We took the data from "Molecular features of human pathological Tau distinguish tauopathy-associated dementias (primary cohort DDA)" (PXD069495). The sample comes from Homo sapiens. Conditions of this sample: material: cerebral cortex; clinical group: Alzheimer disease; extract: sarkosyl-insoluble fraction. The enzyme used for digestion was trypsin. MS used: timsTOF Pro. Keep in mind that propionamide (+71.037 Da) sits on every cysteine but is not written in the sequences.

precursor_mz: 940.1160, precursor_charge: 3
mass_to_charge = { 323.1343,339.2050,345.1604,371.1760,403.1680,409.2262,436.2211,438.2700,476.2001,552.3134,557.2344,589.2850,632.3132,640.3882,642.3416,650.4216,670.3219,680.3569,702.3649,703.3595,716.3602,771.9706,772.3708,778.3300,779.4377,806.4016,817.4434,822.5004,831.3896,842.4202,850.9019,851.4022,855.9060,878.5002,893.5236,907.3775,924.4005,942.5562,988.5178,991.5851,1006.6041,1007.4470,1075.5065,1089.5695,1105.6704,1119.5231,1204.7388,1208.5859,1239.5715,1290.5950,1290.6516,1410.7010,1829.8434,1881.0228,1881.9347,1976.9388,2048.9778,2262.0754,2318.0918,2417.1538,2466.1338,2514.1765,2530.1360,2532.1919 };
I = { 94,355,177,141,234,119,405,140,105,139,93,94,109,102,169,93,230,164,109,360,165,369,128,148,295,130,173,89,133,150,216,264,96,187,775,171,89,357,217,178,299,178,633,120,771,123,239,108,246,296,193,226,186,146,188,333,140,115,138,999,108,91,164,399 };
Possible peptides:
1. ICDPGLTAFEPEALGNLVEGM[Oxidation]DFHR (90%)
Mods: oxidation on M21; Chemical formula: C123H188N32O40S2; Calculated mass: 2817.3102 Da; Error: +5.7 ppm; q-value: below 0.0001; Source protein: Calcium/calmodulin-dependent protein kinase type II subunit delta (CAMK2D, Q13557); Protein positions: 372-396; Species: Homo sapiens
What each peak is: 403.17 -> b3 | 557.23 -> b5 | 670.32 -> b6 | 778.33 -> y6 | 842.42 -> b8 | 850.90 -> y15 2+ | 851.40 -> y15 2+ isotope | 907.38 -> y7 | 1119.52 -> y9 | 1208.59 -> y22 2+ | 1290.60 -> y11 | 1829.84 -> y16 | 1976.94 -> y17 | 2262.08 -> y20 | 2514.18 -> y23-NH3